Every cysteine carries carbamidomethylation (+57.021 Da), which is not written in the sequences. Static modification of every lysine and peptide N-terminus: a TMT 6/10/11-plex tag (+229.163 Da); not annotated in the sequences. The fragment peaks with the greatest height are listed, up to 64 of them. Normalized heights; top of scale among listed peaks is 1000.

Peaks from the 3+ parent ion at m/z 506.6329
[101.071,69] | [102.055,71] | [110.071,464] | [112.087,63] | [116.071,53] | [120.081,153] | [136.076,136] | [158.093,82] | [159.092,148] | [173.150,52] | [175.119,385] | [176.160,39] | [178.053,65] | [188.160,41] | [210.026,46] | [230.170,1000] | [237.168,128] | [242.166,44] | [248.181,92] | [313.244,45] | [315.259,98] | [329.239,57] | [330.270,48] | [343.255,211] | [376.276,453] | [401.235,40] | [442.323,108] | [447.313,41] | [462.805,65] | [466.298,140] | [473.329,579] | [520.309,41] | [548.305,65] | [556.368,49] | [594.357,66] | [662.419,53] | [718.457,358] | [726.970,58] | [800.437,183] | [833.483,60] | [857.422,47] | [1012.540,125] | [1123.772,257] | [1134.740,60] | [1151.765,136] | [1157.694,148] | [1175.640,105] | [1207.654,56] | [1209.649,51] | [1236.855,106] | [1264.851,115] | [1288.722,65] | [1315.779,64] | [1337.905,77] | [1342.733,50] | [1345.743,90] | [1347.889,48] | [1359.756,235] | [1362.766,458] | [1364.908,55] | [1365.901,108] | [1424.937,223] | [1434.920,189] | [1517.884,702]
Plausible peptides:
1. LVNEDKWR (prob. 99%)
Intensity explained: 40%
Bond coverage: 7 of 7
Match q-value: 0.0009
Taxon: Homo sapiens
Fragment ions:
175.119	y1+
718.457	y3+
833.483	y4+
1175.640	y7+
343.255	b1+
442.323	b2+
556.368	b3+
800.437	b5+
1157.694	b6+
158.093	y1-NH3+
315.259	a1+
1517.884	prec+
102.055	immonium E
112.087	immonium R-NH3
159.092	immonium W
230.170	tag ion

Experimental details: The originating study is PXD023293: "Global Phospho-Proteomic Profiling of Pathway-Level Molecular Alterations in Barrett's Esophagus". This sample is of Homo sapiens origin. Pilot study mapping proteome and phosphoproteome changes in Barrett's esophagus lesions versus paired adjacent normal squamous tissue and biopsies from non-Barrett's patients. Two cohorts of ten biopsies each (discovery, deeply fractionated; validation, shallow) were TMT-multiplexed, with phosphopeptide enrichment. Conditions of this sample: material: esophageal biopsy; multiplexed: Barrett's esophagus, paired adjacent normal and non-Barrett's control biopsies. The digesting enzyme was trypsin. The data come from Q Exactive HF-X. Note that fragments of known charge are reported as if singly charged.